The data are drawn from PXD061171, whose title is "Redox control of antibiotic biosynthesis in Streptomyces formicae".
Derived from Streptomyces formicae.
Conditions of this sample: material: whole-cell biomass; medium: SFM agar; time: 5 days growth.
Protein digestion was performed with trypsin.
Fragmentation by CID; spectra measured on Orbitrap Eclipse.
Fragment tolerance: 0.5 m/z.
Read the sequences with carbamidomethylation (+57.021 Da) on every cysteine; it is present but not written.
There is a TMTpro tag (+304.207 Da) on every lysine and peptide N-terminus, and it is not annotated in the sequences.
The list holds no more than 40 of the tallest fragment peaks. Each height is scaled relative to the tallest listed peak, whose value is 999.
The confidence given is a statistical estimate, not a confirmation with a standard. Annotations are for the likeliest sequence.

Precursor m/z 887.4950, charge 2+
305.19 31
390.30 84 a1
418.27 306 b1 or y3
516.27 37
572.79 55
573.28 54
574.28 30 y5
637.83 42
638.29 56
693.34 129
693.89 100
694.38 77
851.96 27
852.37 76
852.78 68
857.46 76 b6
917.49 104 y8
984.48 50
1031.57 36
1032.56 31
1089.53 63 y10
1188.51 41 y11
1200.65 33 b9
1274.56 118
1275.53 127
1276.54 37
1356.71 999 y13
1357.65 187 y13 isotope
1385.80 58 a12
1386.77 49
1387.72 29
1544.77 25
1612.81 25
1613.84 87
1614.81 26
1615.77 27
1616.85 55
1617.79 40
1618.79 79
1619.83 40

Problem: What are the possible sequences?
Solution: IPAVGDTIEVGGWR (99%)

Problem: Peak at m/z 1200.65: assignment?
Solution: For m/z 1200.65, the assignment is b9: the first 9 residues (IPAVGDTIE), charge 1+.

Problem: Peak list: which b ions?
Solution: b6 and b9.

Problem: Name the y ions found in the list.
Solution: y5, y8, y10, y11 and y13.